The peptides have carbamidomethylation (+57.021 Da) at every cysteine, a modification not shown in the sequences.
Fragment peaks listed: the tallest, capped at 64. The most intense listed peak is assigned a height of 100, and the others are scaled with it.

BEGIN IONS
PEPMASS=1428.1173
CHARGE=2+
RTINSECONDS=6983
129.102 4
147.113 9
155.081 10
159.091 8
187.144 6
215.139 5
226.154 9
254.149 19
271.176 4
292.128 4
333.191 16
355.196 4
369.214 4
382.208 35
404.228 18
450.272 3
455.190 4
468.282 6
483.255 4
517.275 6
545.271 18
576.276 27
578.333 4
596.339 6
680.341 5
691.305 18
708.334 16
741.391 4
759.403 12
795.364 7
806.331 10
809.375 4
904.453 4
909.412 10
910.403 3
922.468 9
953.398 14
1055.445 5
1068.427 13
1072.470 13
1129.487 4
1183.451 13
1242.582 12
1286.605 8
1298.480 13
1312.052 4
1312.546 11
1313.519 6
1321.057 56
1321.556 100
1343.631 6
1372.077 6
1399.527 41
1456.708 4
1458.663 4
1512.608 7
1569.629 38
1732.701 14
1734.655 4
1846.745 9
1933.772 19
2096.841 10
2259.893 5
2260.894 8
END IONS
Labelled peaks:
- y1-H2O, 129.102
- y1, 147.113
- internal PG, 155.081
- imm W, 159.091
- a2, 187.144
- b2, 215.139
- internal PGV, 254.149
- internal QY, 292.128
- y2, 333.191
- internal TPGV, 355.196
- b4, 369.214
- internal PGVQ, 382.208
- y3, 404.228
- b5-H2O, 450.272
- internal QYY, 455.190
- b5, 468.282
- internal PGVQY, 545.271
- y5, 576.276
- b6-H2O, 578.333
- b6, 596.339
- y6, 691.305
- internal PGVQYY, 708.334
- b7-H2O, 741.391
- b7, 759.403
- y7, 806.331
- b8-H2O, 904.453
- b8, 922.468
- y8, 953.398
- y9, 1068.427
- y10, 1183.451
- b11, 1286.605
- y11, 1298.480
- y23-H2O++, 1312.052
- y23-NH3++, 1312.546
- y23++, 1321.057
- y23++ M+1, 1321.556
- b12, 1343.631
- y12, 1399.527
- b13, 1456.708
- y13, 1512.608
- y14, 1569.629
- y15, 1732.701
- y16, 1846.745
- y17, 1933.772
- y18, 2096.841
- y19, 2259.893
- y19 M+1, 2260.894
Shortlist:
- ITPGVQYYSNYGITDDDFDDGDAWK, probability 0.99
Modified residues: none | Chemical formula: C128H175N29O46 | Explained intensity: 87% | Bonds covered: 21 of 24 | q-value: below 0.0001 | Protein's organism: Rhizobium johnstonii | Precursor neutral mass: 2854.220 Da | Residues the ladder does not order: I1-T2, P3-G4, G21-D22

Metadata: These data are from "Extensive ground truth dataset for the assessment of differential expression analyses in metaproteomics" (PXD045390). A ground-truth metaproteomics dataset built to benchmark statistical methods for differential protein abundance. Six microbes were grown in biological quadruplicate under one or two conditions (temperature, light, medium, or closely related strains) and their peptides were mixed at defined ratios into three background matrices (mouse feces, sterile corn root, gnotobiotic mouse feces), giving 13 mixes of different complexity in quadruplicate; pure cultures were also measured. enzyme=trypsin. Fragmentation was carried out by HCD, with Orbitrap Exploris 480 as the instrument.